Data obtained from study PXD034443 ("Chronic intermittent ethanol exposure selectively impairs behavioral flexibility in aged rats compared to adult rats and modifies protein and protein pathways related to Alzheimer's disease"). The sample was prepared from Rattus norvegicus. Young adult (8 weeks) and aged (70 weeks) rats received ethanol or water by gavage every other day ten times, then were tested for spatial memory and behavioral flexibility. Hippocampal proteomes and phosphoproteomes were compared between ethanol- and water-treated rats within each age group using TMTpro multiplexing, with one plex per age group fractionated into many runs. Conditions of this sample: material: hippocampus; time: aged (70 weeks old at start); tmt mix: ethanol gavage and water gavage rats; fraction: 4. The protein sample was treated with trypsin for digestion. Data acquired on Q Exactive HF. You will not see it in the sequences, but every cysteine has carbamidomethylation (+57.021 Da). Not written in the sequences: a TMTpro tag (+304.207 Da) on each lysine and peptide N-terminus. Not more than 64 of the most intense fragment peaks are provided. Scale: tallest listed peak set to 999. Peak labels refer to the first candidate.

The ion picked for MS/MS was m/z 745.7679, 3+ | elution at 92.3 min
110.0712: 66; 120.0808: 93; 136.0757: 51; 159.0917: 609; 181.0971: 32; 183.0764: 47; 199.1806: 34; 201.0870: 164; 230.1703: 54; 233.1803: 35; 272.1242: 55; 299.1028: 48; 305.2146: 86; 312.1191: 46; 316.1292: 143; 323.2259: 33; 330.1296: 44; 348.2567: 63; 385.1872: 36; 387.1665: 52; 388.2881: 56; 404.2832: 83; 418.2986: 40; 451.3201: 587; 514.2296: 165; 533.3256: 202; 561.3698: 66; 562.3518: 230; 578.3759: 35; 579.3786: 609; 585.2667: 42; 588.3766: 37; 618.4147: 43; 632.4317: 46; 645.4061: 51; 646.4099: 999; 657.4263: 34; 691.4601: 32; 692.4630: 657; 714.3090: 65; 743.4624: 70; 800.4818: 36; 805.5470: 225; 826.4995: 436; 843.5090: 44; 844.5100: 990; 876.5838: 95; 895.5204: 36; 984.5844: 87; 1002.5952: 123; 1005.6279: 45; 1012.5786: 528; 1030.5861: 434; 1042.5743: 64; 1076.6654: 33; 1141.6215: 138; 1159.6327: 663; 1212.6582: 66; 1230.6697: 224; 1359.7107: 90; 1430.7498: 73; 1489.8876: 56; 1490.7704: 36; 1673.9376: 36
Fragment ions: 451.3201 y1, 579.3786 y2, 692.4630 y3, 805.5470 y4, 876.5838 y5, 1005.6279 y6, 1076.6654 y7, 404.2832 b1, 533.3256 b2, 646.4099 b3, 743.4624 b4, 844.5100 b5, 1030.5861 b6, 1159.6327 b7, 1230.6697 b8, 1359.7107 b9, 1430.7498 b10, 561.3698 y2-18, 562.3518 y2-17, 826.4995 b5-18, 1012.5786 b6-18, 1141.6215 b7-18, 1212.6582 b8-18, 618.4147 a3, 1002.5952 a6, 183.0764 int(EA-18), 201.0870 int(EA), 272.1242 int(AEA), 312.1191 int(EAE-18), 316.1292 int(WE), 330.1296 int(EAE), 385.1872 int(PTW), 387.1665 int(WEA), 514.2296 int(PTWE), 585.2667 int(PTWEA), 714.3090 int(PTWEAE), 159.0917 Imm-W, 305.2146 whole tag
Proposed peptide: VELPTWEAEAIIQK (prob. 99%)
Precursor mass error: +0.5 ppm
Backbone bonds with an ion: 13 of 13
Source protein: Phosphatidylinositol 3,4,5-trisphosphate 5-phosphatase 1 (Inpp5d, P97573)
Measured neutral mass: 2234.282 Da